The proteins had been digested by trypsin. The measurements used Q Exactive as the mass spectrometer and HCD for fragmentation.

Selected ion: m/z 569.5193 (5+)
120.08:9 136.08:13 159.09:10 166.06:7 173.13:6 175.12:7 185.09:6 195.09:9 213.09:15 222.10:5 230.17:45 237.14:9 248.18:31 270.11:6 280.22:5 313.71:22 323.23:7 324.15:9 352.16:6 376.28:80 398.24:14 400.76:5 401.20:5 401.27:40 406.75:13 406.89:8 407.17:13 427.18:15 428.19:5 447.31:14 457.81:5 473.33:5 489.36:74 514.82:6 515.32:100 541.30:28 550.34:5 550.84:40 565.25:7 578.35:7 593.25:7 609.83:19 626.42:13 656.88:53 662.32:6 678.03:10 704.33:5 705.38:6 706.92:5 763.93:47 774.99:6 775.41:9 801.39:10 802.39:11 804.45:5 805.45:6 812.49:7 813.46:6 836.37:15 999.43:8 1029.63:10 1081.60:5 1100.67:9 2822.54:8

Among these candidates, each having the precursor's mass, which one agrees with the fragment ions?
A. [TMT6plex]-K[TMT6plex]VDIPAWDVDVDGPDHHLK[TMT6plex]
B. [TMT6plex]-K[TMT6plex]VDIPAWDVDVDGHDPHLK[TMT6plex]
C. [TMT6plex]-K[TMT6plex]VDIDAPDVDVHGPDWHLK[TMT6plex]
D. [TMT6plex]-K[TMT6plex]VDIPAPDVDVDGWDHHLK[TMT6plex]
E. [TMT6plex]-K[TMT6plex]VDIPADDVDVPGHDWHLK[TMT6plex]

C ([TMT6plex]-K[TMT6plex]VDIDAPDVDVHGPDWHLK[TMT6plex]). Matched b and y ions stand at 6 for A, 6 for B, 20 for C, 7 for D and 14 for E.

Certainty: high, 99%
Peak labels:
m/z 159.09: immonium W
m/z 185.09: PD-CO internal
m/z 195.09: HG internal
m/z 213.09: PD internal
m/z 230.17: intact tag
m/z 237.14: VH internal
m/z 270.11: GPD internal
m/z 313.71: y3²⁺
m/z 324.15: WH internal
m/z 352.16: DVH internal
m/z 376.28: y1
m/z 398.24: y4-NH3²⁺
m/z 401.27: b3²⁺
m/z 406.75: y4²⁺
m/z 406.89: y8³⁺
m/z 407.17: HGPD internal
m/z 427.18: PDVD internal
m/z 457.81: b4²⁺
m/z 489.36: y2
m/z 515.32: b5²⁺
m/z 541.30: y7²⁺
m/z 550.84: b6²⁺
m/z 609.83: y8²⁺
m/z 626.42: y3
m/z 656.88: b8²⁺
m/z 678.03: b15³⁺
m/z 763.93: b10²⁺
m/z 812.49: y4
m/z 813.46: b11²⁺
m/z 1029.63: b5
m/z 1081.60: y7
m/z 1100.67: b6